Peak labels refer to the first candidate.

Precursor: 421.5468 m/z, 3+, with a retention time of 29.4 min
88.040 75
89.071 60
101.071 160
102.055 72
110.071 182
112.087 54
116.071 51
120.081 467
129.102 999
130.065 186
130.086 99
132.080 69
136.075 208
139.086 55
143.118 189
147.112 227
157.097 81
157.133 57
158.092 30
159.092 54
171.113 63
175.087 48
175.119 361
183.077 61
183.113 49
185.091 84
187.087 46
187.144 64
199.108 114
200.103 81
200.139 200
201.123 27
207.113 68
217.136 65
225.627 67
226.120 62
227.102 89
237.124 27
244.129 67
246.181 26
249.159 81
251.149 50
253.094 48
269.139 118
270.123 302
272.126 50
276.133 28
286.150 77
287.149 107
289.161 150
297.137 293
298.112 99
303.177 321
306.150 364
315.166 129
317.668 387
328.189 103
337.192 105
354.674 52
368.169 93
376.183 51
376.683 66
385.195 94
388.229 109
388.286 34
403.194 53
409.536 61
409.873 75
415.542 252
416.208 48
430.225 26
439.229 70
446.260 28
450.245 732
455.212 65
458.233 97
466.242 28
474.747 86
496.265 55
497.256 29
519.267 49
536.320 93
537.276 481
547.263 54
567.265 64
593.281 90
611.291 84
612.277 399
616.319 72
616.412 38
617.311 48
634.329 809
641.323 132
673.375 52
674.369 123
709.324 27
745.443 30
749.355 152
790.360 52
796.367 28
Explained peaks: y1 +R at 175.119; y2 +Q at 303.177; y3 +F at 450.245; y3²⁺ at 225.627; y4 +S at 537.276; y4²⁺ at 269.139; y5 +P at 634.329; y5²⁺ at 317.668; y6 +D at 749.355; y7²⁺ +K at 439.229; y8²⁺ +A at 474.747; y1-NH3 at 158.092; y2-NH3 at 286.150; y4-H2O at 519.267; y5-H2O at 616.319; y7-H2O²⁺ at 430.225; b2-H2O at 297.137; b3-H2O at 368.169; b4-H2O at 496.265; b5-H2O at 611.291; b5-NH3 at 612.277; b5-H2O²⁺ at 306.150; b6-NH3 at 709.324; b6-H2O²⁺ at 354.674; b7-NH3 at 796.367; a1 at 101.071; a2 at 287.149; prec-H2O³⁺ at 415.542; internal-PS-CO at 157.097; internal-PS at 185.091; internal-AK at 200.139; internal-KD at 244.129; internal-FQ at 276.133; internal-AKD at 315.166; imm. D at 88.040; imm. R-NH3 at 112.087; imm. F at 120.081; imm. W at 159.092
Peptide matches:
  QWAKDPSFQR, probability 99%
Molecular formula: C57H83N17O16
Intensity explained: 54%
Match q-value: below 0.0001
Protein: Alpha-1,4 glucan phosphorylase (100117812, A0A7M7H8P1)
Protein's organism: Nasonia vitripennis
Measured neutral mass: 1261.619 Da
Order not shown by the fragments: Q1-W2

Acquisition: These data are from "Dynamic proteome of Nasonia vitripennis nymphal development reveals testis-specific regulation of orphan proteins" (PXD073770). The sample under study is from Nasonia vitripennis. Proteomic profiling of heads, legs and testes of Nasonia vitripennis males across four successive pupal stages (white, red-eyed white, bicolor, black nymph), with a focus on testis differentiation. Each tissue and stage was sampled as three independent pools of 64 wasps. Digestion enzyme: trypsin. MS used: Q Exactive HF.